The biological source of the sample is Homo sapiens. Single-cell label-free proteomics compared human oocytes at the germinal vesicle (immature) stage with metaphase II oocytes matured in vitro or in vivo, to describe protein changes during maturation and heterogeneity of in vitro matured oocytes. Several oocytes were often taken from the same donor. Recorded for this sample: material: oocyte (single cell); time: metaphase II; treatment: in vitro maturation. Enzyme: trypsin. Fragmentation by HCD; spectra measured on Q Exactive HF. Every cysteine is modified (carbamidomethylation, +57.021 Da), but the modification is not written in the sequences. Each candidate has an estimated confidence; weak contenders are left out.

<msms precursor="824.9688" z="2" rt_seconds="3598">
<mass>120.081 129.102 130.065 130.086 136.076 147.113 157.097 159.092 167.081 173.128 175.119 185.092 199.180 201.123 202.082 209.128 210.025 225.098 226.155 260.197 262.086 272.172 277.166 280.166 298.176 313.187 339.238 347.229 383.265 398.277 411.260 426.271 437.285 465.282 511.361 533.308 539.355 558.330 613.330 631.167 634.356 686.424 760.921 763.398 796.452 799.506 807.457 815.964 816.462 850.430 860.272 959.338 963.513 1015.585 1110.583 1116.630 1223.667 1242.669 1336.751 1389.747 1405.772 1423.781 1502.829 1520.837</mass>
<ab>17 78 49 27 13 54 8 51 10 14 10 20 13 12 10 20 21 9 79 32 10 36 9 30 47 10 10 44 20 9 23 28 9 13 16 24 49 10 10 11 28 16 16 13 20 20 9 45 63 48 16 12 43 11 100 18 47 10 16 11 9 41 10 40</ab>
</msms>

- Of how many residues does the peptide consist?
  It has 14 residues.

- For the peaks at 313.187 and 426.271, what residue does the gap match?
  A gap of 113.084 fits leucine or isoleucine (L/I), residue mass 113.084.

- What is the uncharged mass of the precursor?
  Neutral mass = 2 × (m/z − 1.00728) = 1647.923 Da.

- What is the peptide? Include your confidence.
  KPSLIFLSETWSLK, high, 99%

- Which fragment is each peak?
  imm(F) (120.081) | y1-H2O (129.102) | y1-NH3 (130.086) | y1 (147.113) | internal PS-CO (157.097) | imm(W) (159.092) | internal PS-H2O (167.081) | internal SL-CO (173.128) | internal PS (185.092) | internal SL (201.123) | b2-NH3 (209.128) | b2 (226.155) | y2 (260.197) | internal PSL-H2O (280.166) | internal PSL (298.176) | b3 (313.187) | y3 (347.229) | a4 (398.277) | internal PSLI (411.260) | b4 (426.271) | a5 (511.361) | y4 (533.308) | b5 (539.355) | internal PSLIF (558.330) | y5 (634.356) | b6 (686.424) | y13 2+ (760.921) | y6 (763.398) | b7 (799.506) | precursor-H2O 2+ (815.964) | precursor-NH3 2+ (816.462) | y7 (850.430) | y8 (963.513) | b9 (1015.585) | y9 (1110.583) | b10 (1116.630) | y10 (1223.667) | y11 (1336.751) | b12 (1389.747) | y12-H2O (1405.772) | y12 (1423.781) | b13 (1502.829) | y13 (1520.837)